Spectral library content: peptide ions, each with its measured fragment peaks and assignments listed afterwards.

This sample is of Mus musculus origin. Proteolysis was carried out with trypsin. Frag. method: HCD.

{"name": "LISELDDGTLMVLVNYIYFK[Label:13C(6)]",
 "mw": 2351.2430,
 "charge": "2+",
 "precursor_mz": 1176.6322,
 "peaks": [[835.398, 1000], [270.108, 884], [539.224, 576], [305.577, 470], [201.123, 469], [227.175, 415, "b2"], [1208.644, 405], [199.180, 399, "a2"], [159.092, 389], [1207.640, 375], [443.248, 363, "b4"], [456.186, 327], [428.193, 317], [215.139, 311], [120.081, 307, "immonium F"], [1144.564, 285], [314.207, 283, "b3"], [557.235, 276], [670.322, 263], [463.265, 256, "y3"], [330.166, 250, "int ISE"], [296.197, 247, "b3-H2O"], [425.236, 244, "b4-H2O"], [217.082, 235], [652.308, 220], [510.329, 218], [1127.570, 217], [1394.707, 213], [1062.573, 212], [312.155, 202, "int ISE-H2O"], [700.352, 196], [853.455, 190, "y6"], [173.128, 188], [187.144, 188], [243.134, 182], [1065.605, 180, "y8"], [135.122, 173, "y1-H2O"], [284.161, 170], [305.555, 169], [1517.857, 168], [328.223, 167], [279.170, 160], [256.165, 157], [952.522, 150, "y7"], [705.425, 149], [101.071, 149], [381.140, 148], [483.257, 147], [1393.703, 146], [300.201, 146, "y2"], [415.255, 141, "a4"], [945.448, 138], [138.055, 138], [514.285, 137], [657.329, 136], [1295.713, 133, "y10"], [576.348, 133, "y4"], [136.076, 127, "immonium Y"], [642.326, 124], [130.065, 123], [171.077, 121], [270.123, 114], [397.242, 86], [204.086, 81]]}
Reliability: 0.99